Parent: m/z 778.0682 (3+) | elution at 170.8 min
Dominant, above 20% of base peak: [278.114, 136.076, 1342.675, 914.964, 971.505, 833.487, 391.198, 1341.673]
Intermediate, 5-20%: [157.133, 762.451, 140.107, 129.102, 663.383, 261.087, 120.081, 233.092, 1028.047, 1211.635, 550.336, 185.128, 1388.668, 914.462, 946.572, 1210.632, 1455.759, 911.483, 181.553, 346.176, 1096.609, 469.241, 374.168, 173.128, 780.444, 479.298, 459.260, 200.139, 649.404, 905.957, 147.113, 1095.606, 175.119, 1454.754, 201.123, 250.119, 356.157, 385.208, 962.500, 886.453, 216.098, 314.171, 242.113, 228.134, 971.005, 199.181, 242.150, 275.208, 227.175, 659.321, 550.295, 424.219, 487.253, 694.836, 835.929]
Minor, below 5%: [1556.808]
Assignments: y1 (147.113) | y2 (275.208) | y4 (479.298) | y5 (550.336) | y6 (649.404) | y7 (780.444) | y8 (911.483) | y9 (1096.609) | y10 (1211.635) | y11 (1342.675) | y12 (1455.759) | y13 (1556.808) | y14(2+) (835.929) | y15(2+) (886.453) | y16(2+) (914.964) | y17(2+) (971.505) | y18(2+) (1028.047) | b2 (278.114) | b3 (391.198) | y1-18 (129.102) | y16-18(2+) (905.957) | y17-18(2+) (962.500) | b2-17 (261.087) | b3-17 (374.168) | b4-17 (487.253) | a2 (250.119) | int IL-28 (199.181) | int NI-28 (200.139) | int TN (216.098) | int IL (227.175) | int NI (228.134) | imm F (120.081) | imm Y (136.076)
Top hit: YNILGTNTIMDK(+57.02)MMVAGFKK
Confidence: 85%
Other contenders: none found
Modified residues: carbamidomethylation on K12
Elemental formula: C103H170N26O29S3
Calculated mass: 2331.1789 Da
Share of listed intensity explained: 61%
Bonds covered: 17 of 19
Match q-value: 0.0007
Organism: Homo sapiens
Neutral mass: 2331.183 Da

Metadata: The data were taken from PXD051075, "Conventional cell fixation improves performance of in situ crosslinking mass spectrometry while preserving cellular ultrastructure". The study's record names Escherichia coli and Homo sapiens. Recorded for this sample: strain: A549; material: cells; treatment: no fixation; dose: 1 mM labeling reagent; time: 30 min labeling; medium: Ham's F-12K with 10% FBS. Protein cleavage by trypsin. The spectra come from Orbitrap Eclipse, and fragmentation was by HCD.